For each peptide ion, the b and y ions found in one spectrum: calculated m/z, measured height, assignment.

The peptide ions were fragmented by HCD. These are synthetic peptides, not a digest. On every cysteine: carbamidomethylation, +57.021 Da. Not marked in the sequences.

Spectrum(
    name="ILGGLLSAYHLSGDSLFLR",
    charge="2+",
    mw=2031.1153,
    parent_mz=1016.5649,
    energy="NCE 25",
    msms=[(175.119, 7, "y1"), (341.218, 5, "b4"), (435.271, 5, "y3"), (454.302, 19, "b5"), (635.388, 34, "y5"), (725.456, 6, "b8"), (733.375, 6, "y13^2"), (789.917, 20, "y14^2"), (807.436, 7, "y7"), (888.519, 15, "b9"), (894.468, 33, "y8"), (903.481, 55, "y17^2"), (960.023, 16, "y18^2"), (1007.552, 100, "y9"), (1025.578, 26, "b10"), (1138.662, 30, "b11"), (1144.611, 45, "y10"), (1307.674, 31, "y11"), (1378.711, 17, "y12"), (1397.742, 25, "b14"), (1465.743, 29, "y13"), (1578.828, 7, "y14"), (1744.927, 6, "b17")]
)

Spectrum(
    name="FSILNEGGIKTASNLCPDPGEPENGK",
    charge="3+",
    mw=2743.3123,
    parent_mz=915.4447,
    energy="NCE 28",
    msms=[(147.113, 1, "y1"), (204.134, 3, "y2"), (235.108, 10, "b2"), (318.177, 6, "y3"), (348.192, 13, "b3"), (414.198, 20, "y8^2"), (461.276, 6, "b4"), (471.712, 3, "y9^2"), (520.238, 23, "y10^2"), (530.295, 2, "b10^2"), (544.273, 57, "y5"), (575.319, 3, "b5"), (600.253, 14, "y11^2"), (616.338, 3, "b12^2"), (659.854, 2, "b13^2"), (673.315, 2, "y6"), (704.361, 7, "b6"), (716.875, 7, "b14^2"), (730.337, 6, "y7"), (761.383, 2, "b7"), (773.417, 12, "b15^2"), (818.404, 2, "b8"), (827.389, 100, "y8"), (853.433, 3, "b16^2"), (907.423, 5, "y17^2"), (931.488, 4, "b9"), (942.416, 8, "y9"), (1020.986, 8, "y20^2"), (1039.469, 97, "y10"), (1059.583, 2, "b10"), (1085.508, 9, "y21^2"), (1142.529, 15, "y22^2"), (1199.071, 9, "y23^2"), (1199.500, 20, "y11"), (1231.668, 4, "b12"), (1255.613, 2, "y24^2"), (1312.584, 2, "y12"), (1318.700, 2, "b13"), (1432.743, 4, "b14"), (1545.827, 7, "b15"), (1705.858, 5, "b16")]
)

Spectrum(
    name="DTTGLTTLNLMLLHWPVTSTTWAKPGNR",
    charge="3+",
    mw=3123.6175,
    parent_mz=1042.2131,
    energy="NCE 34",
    msms=[(175.119, 22, "y1"), (217.082, 17, "b2"), (375.151, 22, "b4"), (443.236, 46, "y4"), (488.235, 16, "b5"), (642.368, 19, "y6"), (800.915, 13, "y14^2"), (828.448, 10, "y7"), (869.445, 9, "y15^2"), (925.987, 8, "y16^2"), (929.495, 10, "y8"), (1030.542, 13, "b10"), (1030.543, 13, "y9"), (1117.575, 15, "y10"), (1161.582, 22, "b11"), (1161.612, 22, "y20^2"), (1218.154, 13, "y21^2"), (1218.623, 20, "y11"), (1268.678, 19, "y22^2"), (1319.202, 26, "y23^2"), (1414.744, 100, "y13"), (1600.823, 33, "y14"), (1737.882, 15, "y15")]
)

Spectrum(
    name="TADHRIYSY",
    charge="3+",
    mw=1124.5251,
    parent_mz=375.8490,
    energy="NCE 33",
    msms=[(173.092, 40, "b2"), (182.081, 100, "y1"), (269.113, 22, "y2"), (288.119, 9, "b3"), (291.143, 94, "b5^2"), (347.685, 37, "b6^2"), (419.714, 6, "y6^2"), (425.178, 5, "b4"), (429.217, 17, "b7^2"), (472.733, 5, "b8^2"), (477.227, 2, "y7^2"), (581.279, 71, "b5"), (694.363, 24, "b6"), (701.362, 5, "y5"), (838.421, 4, "y6"), (857.426, 5, "b7")]
)

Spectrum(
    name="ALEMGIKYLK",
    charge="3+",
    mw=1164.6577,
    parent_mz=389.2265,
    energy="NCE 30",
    msms=[(147.113, 75, "y1"), (185.128, 38, "b2"), (260.197, 24, "y2"), (332.723, 3, "y5^2"), (361.234, 20, "y6^2"), (423.260, 48, "y3"), (426.754, 45, "y7^2"), (491.276, 22, "y8^2"), (547.818, 19, "y9^2"), (551.355, 52, "y4"), (664.439, 11, "y5"), (721.461, 100, "y6"), (852.501, 52, "y7"), (981.544, 12, "y8")]
)

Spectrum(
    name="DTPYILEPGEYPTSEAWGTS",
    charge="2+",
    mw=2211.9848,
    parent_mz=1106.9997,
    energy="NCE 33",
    msms=[(207.098, 30, "y2"), (217.082, 12, "b2"), (314.135, 22, "b3"), (450.198, 29, "y4"), (477.198, 100, "b4"), (590.282, 94, "b5"), (703.366, 40, "b6"), (832.409, 48, "b7"), (935.411, 46, "y9"), (1098.474, 19, "y10"), (1381.591, 35, "y13")]
)

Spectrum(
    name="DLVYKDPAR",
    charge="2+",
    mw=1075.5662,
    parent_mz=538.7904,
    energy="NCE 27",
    msms=[(175.119, 8, "y1"), (229.118, 62, "b2"), (246.156, 1, "y2"), (293.669, 4, "y5^2"), (310.176, 1, "b5^2"), (328.187, 35, "b3"), (343.209, 100, "y3"), (375.201, 24, "y6^2"), (416.216, 1, "b7^2"), (424.735, 51, "y7^2"), (458.236, 22, "y4"), (481.277, 21, "y8^2"), (491.250, 5, "b4"), (586.331, 37, "y5"), (619.345, 2, "b5"), (734.372, 51, "b6"), (749.394, 81, "y6"), (831.425, 1, "b7"), (848.462, 20, "y7"), (902.462, 3, "b8")]
)

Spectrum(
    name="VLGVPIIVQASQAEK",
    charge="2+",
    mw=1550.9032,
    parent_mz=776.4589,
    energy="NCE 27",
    msms=[(147.113, 1, "y1"), (213.160, 20, "b2"), (270.181, 55, "b3"), (276.155, 1, "y2"), (347.193, 1, "y3"), (369.250, 22, "b4"), (466.302, 1, "b5"), (475.251, 1, "y4"), (487.269, 1, "y9^2"), (543.811, 1, "y10^2"), (562.283, 3, "y5"), (579.386, 2, "b6"), (592.338, 45, "y11^2"), (633.320, 4, "y6"), (641.872, 1, "y12^2"), (670.383, 1, "y13^2"), (692.471, 1, "b7"), (726.925, 1, "y14^2"), (761.379, 6, "y7"), (791.539, 1, "b8"), (860.447, 10, "y8"), (919.598, 1, "b9"), (973.531, 10, "y9"), (990.635, 1, "b10"), (1086.615, 2, "y10"), (1183.668, 100, "y11"), (1276.762, 1, "b13"), (1282.737, 1, "y12"), (1339.758, 5, "y13"), (1405.805, 1, "b14")]
)

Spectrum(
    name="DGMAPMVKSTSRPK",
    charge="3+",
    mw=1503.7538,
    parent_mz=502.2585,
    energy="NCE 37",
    msms=[(147.113, 28, "y1"), (173.056, 16, "b2"), (244.166, 17, "y2"), (304.096, 25, "b3"), (400.267, 3, "y3"), (402.240, 14, "y7^2"), (451.775, 9, "y8^2"), (487.299, 12, "y4"), (517.295, 17, "y9^2"), (565.821, 87, "y10^2"), (588.346, 22, "y5"), (601.340, 35, "y11^2"), (666.860, 4, "y12^2"), (675.378, 100, "y6"), (695.371, 5, "y13^2"), (803.473, 75, "y7"), (902.542, 47, "y8"), (1033.582, 18, "y9"), (1130.635, 6, "y10")]
)

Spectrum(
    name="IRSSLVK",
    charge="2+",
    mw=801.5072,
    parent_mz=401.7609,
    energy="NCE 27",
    msms=[(147.113, 68, "y1"), (246.181, 13, "y2"), (270.192, 2, "b2"), (279.174, 2, "b5^2"), (328.708, 1, "b6^2"), (357.224, 1, "b3"), (444.257, 11, "b4"), (533.329, 4, "y5"), (557.341, 100, "b5"), (656.409, 96, "b6")]
)

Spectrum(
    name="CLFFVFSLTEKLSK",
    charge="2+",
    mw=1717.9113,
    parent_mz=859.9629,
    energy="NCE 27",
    msms=[(147.113, 12, "y1"), (234.145, 14, "y2"), (274.122, 57, "b2"), (421.190, 83, "b3"), (568.259, 30, "b4"), (649.871, 12, "y11^2"), (667.327, 19, "b5"), (705.414, 12, "y6"), (814.396, 13, "b6"), (905.530, 34, "y8"), (1052.599, 100, "y9"), (1151.667, 49, "y10"), (1244.602, 16, "b10"), (1298.735, 52, "y11"), (1445.804, 39, "y12")]
)